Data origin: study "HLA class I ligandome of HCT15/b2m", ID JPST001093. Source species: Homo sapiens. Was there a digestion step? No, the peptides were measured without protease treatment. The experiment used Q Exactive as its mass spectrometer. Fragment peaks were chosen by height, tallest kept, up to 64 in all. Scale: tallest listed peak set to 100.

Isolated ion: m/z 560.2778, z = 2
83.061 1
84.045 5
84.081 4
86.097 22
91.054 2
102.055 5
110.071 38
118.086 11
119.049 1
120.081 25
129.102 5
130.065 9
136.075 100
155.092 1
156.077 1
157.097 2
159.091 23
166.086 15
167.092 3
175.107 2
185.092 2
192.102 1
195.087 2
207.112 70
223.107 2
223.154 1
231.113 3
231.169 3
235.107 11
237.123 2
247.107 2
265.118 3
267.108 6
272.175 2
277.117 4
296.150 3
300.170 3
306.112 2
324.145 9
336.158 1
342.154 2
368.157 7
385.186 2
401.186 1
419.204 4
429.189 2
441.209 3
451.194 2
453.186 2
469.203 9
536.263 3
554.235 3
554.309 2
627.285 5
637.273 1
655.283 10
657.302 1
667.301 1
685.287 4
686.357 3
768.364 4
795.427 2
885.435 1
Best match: AYTTEHWLV, highly likely
Modifications: none; Molecular formula: C53H74N12O15; Precursor mass error: +1.2 ppm; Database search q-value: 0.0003; Measured neutral mass: 1118.541 Da
Assigned peaks: 84.05 (Imm-E-H2O); 86.10 (Imm-L/I); 102.06 (Imm-E); 110.07 (Imm-H); 118.09 (y1); 136.08 (Imm-Y); 159.09 (Imm-W); 207.11 (a2); 231.17 (y2); 235.11 (b2); 237.12 (YT-CO internal); 247.11 (YT-H2O internal); 265.12 (YT internal); 267.11 (EH internal); 272.18 (WL-CO internal); 296.15 (HW-CO internal); 300.17 (WL internal); 324.15 (HW internal); 336.16 (b3); 368.16 (TEH internal); 453.19 (EHW internal); 469.20 (TTEH internal); 554.24 (TEHW internal); 554.31 (y4); 685.29 (b6-H2O); 885.44 (y7)